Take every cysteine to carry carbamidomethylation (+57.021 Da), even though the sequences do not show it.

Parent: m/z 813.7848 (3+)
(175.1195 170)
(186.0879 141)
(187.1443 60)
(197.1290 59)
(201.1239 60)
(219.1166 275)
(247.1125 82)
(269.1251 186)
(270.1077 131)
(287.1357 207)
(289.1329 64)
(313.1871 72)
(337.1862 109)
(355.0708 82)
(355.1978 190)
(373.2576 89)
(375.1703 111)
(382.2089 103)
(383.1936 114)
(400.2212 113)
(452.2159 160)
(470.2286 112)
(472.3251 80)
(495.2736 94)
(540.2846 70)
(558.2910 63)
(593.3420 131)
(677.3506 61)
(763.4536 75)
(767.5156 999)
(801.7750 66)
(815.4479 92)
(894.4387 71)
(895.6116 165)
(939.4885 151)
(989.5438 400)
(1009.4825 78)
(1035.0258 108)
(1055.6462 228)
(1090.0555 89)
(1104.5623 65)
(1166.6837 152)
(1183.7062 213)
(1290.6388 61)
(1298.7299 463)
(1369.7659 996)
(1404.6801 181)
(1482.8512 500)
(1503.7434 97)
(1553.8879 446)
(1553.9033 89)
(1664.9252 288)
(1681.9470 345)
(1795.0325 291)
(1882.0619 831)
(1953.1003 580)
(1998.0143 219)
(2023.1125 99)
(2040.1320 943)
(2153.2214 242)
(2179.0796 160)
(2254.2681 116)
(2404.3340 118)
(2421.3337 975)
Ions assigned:
mz,ion
175.12,y1
186.09,b2
197.13,internal PV
201.12,internal LS
269.13,b3-H2O
270.11,b3-NH3
287.14,b3
289.13,internal CK
313.19,internal LQA
373.26,y3
382.21,b4-H2O
383.19,b4-NH3
400.22,b4
470.23,b5-NH3
472.33,y4
540.28,b6-H2O
558.29,b6
767.52,y7
895.61,y8
939.49,b10-H2O
1055.65,y9
1166.68,y10-NH3
1183.71,y10
1298.73,y11
1369.77,y12
1482.85,y13
1553.89,y14
1664.93,y15-NH3
1681.95,y15
1795.03,y16
1882.06,y17
1953.10,y18
2023.11,y19-NH3
2040.13,y19
2153.22,y20
2254.27,y21
Top hit: QGTLSASLQAIADQCKPVVVVVR
Confidence: near certain
Modifications: only the fixed ones
Elemental formula: C105H183N31O33S
Calculated monoisotopic mass: 2438.3315 Da
Backbone bonds with an ion: 18 of 22
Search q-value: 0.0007
Protein match: Phage tail sheath protein (HWQ14_08380, A0A7H8UCX9)
Stretches of unproven order: Q1-G2, P17-V19

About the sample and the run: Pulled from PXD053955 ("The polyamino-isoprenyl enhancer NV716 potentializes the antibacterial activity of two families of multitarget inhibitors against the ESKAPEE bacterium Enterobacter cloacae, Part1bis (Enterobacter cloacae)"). Species: Enterobacter cloacae. Sample conditions: strain: ATCC 23355; material: cell lysate; extract: streptavidin enrichment of click-labelled proteins. The protein sample was treated with trypsin for digestion. The experiment used Q Exactive Plus as its mass spectrometer. Where isotope peaks gave a fragment's charge, it was converted to its singly charged m/z.